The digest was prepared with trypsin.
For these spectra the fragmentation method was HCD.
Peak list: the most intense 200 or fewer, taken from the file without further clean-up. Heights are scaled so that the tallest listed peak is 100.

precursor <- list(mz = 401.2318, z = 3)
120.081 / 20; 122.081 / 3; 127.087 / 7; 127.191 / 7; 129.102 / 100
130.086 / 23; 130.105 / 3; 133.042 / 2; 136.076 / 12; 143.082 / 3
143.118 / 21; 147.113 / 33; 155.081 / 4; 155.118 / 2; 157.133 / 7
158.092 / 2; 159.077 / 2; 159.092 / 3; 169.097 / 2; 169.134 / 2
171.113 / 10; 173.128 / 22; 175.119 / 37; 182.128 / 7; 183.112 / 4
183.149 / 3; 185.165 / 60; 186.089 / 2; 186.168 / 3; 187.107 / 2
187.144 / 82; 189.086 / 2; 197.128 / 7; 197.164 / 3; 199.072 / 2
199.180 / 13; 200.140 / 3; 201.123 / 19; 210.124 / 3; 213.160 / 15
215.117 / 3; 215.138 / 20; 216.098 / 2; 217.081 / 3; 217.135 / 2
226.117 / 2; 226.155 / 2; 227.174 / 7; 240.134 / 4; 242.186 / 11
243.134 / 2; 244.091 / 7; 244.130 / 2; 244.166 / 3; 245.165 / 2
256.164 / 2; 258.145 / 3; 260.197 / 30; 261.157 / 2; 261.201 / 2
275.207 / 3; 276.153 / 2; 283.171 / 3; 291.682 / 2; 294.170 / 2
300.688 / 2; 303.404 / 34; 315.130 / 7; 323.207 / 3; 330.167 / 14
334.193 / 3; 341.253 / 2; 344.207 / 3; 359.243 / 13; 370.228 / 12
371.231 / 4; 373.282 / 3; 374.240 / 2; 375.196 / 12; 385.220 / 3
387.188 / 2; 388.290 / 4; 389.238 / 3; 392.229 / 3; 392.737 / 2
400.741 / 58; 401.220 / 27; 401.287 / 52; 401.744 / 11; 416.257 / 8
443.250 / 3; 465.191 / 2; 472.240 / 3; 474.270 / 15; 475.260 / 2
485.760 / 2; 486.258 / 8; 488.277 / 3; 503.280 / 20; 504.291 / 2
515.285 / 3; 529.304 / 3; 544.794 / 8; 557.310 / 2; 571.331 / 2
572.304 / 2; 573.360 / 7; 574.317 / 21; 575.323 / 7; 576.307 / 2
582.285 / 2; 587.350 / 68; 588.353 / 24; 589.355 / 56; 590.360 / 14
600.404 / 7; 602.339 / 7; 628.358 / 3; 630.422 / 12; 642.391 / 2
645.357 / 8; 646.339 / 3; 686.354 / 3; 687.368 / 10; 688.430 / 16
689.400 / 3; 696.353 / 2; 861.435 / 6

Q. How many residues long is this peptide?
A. Number of residues: 11.

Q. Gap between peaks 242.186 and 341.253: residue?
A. Subtraction gives 99.067, which matches the residue mass of valine (V) (99.068).

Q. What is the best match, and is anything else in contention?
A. IKVSEAANELK 0.99

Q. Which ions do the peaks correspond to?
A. 147.113 [y1] | 260.197 [y2] | 389.238 [y3] | 503.280 [y4] | 574.317 [y5] | 645.357 [y6] | 861.435 [y8] | 544.794 [y10^2] | 242.186 [b2] | 341.253 [b3] | 628.358 [b6] | 129.102 [y1-18] | 130.086 [y1-17] | 486.258 [y4-17] | 243.134 [y4-18^2] | 472.240 [y9-17^2] | 130.105 [y1-18 isotope] | 261.201 [y2 isotope] | 575.323 [y5 isotope]

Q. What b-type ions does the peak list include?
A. b2, b3 and b6.